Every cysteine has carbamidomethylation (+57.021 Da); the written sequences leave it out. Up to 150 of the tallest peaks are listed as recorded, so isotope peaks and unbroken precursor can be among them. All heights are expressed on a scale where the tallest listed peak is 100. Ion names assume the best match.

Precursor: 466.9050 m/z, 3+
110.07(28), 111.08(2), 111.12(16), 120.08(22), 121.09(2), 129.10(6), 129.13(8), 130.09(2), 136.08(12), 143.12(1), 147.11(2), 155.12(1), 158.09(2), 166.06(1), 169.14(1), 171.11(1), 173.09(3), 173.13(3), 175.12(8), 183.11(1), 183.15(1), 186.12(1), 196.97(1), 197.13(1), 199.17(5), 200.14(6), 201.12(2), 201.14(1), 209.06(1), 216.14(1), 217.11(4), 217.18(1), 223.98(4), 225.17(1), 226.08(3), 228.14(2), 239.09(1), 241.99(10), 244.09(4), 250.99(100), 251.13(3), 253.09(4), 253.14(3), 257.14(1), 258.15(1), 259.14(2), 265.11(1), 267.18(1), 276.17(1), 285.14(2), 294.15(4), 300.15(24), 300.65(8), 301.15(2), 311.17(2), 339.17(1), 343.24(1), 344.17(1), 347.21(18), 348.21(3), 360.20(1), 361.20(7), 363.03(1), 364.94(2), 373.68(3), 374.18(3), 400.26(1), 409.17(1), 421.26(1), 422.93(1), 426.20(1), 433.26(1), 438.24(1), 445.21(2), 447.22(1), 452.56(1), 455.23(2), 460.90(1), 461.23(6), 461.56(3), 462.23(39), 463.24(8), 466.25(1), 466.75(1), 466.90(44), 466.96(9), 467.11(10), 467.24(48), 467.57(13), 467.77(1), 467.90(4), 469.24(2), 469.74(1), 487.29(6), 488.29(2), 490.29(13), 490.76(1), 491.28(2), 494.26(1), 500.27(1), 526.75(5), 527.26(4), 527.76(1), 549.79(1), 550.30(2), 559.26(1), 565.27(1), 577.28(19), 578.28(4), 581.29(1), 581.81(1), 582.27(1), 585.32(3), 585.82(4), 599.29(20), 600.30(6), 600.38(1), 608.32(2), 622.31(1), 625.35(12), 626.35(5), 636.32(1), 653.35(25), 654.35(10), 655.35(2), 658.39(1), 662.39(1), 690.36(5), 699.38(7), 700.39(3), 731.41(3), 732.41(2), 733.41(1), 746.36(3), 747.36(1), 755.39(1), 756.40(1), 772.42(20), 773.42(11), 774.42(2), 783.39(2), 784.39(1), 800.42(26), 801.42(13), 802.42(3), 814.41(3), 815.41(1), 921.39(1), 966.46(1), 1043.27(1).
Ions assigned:
m/z 110.07: imm H
m/z 111.08: imm H M+1
m/z 120.08: imm F
m/z 121.09: imm F M+1
m/z 136.08: imm Y
m/z 158.09: y1-NH3
m/z 173.09: internal AT
m/z 175.12: y1
m/z 253.09: internal HD
m/z 257.14: internal FH-CO
m/z 259.14: y2-NH3
m/z 276.17: y2
m/z 285.14: internal FH
m/z 300.15: y5²⁺
m/z 300.65: y5²⁺ M+1
m/z 301.15: y5²⁺ M+2
m/z 347.21: y3
m/z 348.21: y3 M+1
m/z 373.68: y6²⁺
m/z 374.18: y6²⁺ M+1
m/z 433.26: b3
m/z 445.21: y4-NH3
m/z 460.90: parent-H2O³⁺
m/z 461.23: parent-NH3³⁺
m/z 461.56: parent-NH3³⁺ M+1
m/z 462.23: y4
m/z 463.24: y4 M+1
m/z 466.90: parent³⁺
m/z 467.24: parent³⁺ M+1
m/z 467.57: parent³⁺ M+2
m/z 469.24: b7²⁺
m/z 469.74: b7²⁺ M+1
m/z 526.75: b8²⁺
m/z 527.26: b8²⁺ M+1
m/z 527.76: b8²⁺ M+2
m/z 565.27: y9²⁺
m/z 582.27: y5-NH3
m/z 599.29: y5
m/z 600.30: y5 M+1
m/z 625.35: a5
m/z 626.35: a5 M+1
m/z 636.32: b5-NH3
m/z 653.35: b5
m/z 654.35: b5 M+1
m/z 655.35: b5 M+2
m/z 746.36: y6
m/z 772.42: a6
m/z 773.42: a6 M+1
m/z 774.42: a6 M+2
m/z 783.39: b6-NH3
m/z 784.39: b6-NH3 M+1
m/z 800.42: b6
m/z 801.42: b6 M+1
m/z 802.42: b6 M+2
Possible sequences: {"RLYGYFHDATR": "99%"}
Precursor error: +6.5 ppm
Explained intensity: 58%
Backbone bonds with an ion: 8 of 10
From protein: Aurora kinase A (AURKA, O14965)
Position in protein: 195-205
Taxon: Homo sapiens
Order not shown by the fragments: R1-L2, G4-Y5

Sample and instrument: Taxon: Homo sapiens. The method of fragmentation was HCD.